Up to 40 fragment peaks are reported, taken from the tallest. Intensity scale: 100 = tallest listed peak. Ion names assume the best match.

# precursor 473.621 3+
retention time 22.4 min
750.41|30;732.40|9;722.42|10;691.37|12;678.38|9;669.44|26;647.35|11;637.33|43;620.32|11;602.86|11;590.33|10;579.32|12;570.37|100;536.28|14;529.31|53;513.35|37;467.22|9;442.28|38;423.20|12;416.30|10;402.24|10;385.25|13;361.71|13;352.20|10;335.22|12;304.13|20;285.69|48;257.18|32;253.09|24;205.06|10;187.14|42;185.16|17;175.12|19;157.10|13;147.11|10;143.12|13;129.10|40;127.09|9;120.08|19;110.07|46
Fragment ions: immonium H 110.07; y1-H2O 129.10; y1 147.11; int VG 157.10; a2 187.14; int HD 253.09; y4++ 257.18; y5++ 285.69; y6++ 335.22; b3 352.20; y11+++ 402.24; y3 416.30; int HDLG 423.20; b4 467.22; y4 513.35; y5 570.37; y11++ 602.86; b6 637.33; y6 669.44; a7 722.42; b7-H2O 732.40; b7 750.41
Shortlist:
- TLHDLGLVGPIRK (firm)
Modifications: none
Monoisotopic mass: 1417.8405 Da
Bonds covered: 9 of 12
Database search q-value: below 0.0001
From protein: Peptidase E (pepE, B6ESN9)
Location: 101-113
Taxon: Aliivibrio salmonicida
Precursor neutral mass: 1417.841 Da
Residues the ladder does not order: T1-L2, L5-G6, I11-R12

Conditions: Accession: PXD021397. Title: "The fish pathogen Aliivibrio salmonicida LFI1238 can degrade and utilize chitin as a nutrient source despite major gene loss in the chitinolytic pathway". The sample was taken from Aliivibrio salmonicida LFI1238. The study tests whether the fish pathogen Aliivibrio salmonicida LFI1238 can degrade and use chitin despite gene decay in its chitinolytic pathway. Proteomics was done on cultures grown on beta-chitin as the sole carbon source, split into supernatant, cell pellet and substrate-bound fractions, to detect the chitinase and lytic polysaccharide monooxygenases. The sample: strain: LFI1238; medium: minimal medium with 1% beta-chitin as sole carbon source; time: mid-exponential phase. enzyme=trypsin. Acquisition details: instrument Q Exactive, fragmentation HCD.